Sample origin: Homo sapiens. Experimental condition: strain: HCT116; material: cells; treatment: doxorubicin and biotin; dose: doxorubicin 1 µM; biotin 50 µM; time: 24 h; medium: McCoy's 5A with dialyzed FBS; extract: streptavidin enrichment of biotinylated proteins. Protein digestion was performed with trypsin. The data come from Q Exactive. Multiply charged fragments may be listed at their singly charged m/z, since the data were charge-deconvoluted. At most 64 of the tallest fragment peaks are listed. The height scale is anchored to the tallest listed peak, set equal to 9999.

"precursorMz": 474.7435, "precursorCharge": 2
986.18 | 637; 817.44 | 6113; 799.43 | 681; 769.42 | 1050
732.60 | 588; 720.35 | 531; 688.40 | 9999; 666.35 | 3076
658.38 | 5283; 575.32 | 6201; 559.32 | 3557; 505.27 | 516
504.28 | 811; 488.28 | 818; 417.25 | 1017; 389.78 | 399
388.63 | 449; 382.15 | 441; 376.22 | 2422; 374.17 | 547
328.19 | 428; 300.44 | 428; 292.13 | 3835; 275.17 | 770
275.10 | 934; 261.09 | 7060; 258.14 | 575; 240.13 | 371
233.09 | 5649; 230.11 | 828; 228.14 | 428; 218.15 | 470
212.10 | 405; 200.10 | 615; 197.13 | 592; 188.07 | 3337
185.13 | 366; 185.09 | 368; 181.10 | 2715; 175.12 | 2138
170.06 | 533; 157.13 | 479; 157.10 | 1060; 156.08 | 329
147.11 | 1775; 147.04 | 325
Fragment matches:
147.11  y1 +K
275.17  y2 +Q
376.22  y3 +T
504.28  y4 +Q
575.32  y5 +A
688.40  y6 +I
817.44  y7 +E
261.09  b2 +ME
374.17  b3 +I
258.14  y2-NH3
799.43  y7-H2O
233.09  a2
157.13  IA-CO internal
185.13  IA internal
200.10  AQ internal
212.10  QT-H2O internal
230.11  QT internal
Likeliest peptide: MEIAQTQK, probability 99%
Modified residues: none; Elemental formula: C39H69N11O14S; Precursor error: -2.3 ppm; Protein match: Microtubule-associated protein 4 (MAP4, P27816); Organism: Homo sapiens; Measured neutral mass: 947.472 Da; Peptide ends: one end was not made by the enzyme; Residues the ladder does not order: none